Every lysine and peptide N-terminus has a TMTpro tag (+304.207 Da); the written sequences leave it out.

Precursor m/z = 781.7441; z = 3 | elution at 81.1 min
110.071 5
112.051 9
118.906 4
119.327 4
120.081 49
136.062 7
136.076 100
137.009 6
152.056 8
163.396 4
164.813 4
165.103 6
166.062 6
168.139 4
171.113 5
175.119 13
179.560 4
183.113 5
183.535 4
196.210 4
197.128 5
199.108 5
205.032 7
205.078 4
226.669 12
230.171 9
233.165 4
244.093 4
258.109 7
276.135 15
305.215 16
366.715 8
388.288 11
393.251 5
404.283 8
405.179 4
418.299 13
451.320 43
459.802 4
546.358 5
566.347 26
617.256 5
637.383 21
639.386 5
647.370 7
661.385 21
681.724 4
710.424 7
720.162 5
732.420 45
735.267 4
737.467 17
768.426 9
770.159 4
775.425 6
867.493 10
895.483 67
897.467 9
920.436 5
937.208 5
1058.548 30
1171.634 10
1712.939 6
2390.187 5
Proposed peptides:
1. LQDAYYIFQEMADK (0.99)
Chemical formula: C95[13C]14H165N19[15N]4O31S
Calculated mass: 2342.2114 Da
Protein's organism: Homo sapiens
Precursor neutral mass: 2342.210 Da
Ion assignments:
110.071 5 none
112.051 9 none
118.906 4 none
119.327 4 none
120.081 49 imm. F
136.062 7 none
136.076 100 imm. Y
137.009 6 none
152.056 8 none
163.396 4 none
164.813 4 none
165.103 6 none
166.062 6 none
168.139 4 none
171.113 5 none
175.119 13 none
179.560 4 none
183.113 5 none
183.535 4 none
196.210 4 none
197.128 5 none
199.108 5 none
205.032 7 none
205.078 4 none
226.669 12 none
230.171 9 none
233.165 4 none
244.093 4 int(QD)
258.109 7 int(QE)
276.135 15 int(FQ)
305.215 16 intact tag
366.715 8 none
388.288 11 none
393.251 5 none
404.283 8 none
405.179 4 int(FQE)
418.299 13 b1
451.320 43 y1
459.802 4 none
546.358 5 b2
566.347 26 y2
617.256 5 none
637.383 21 y3
639.386 5 none
647.370 7 none
661.385 21 b3
681.724 4 none
710.424 7 none
720.162 5 none
732.420 45 b4
735.267 4 none
737.467 17 none
768.426 9 y4
770.159 4 none
775.425 6 none
867.493 10 a5
895.483 67 b5
897.467 9 y5
920.436 5 none
937.208 5 none
1058.548 30 b6
1171.634 10 b7
1712.939 6 none
2390.187 5 none

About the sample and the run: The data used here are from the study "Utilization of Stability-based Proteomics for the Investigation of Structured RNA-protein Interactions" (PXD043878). Sample organism: Homo sapiens. Experimental condition: strain: LNCaP; material: nuclear lysate. Cleavage enzyme: trypsin. Acquired on Orbitrap Exploris 480 with HCD.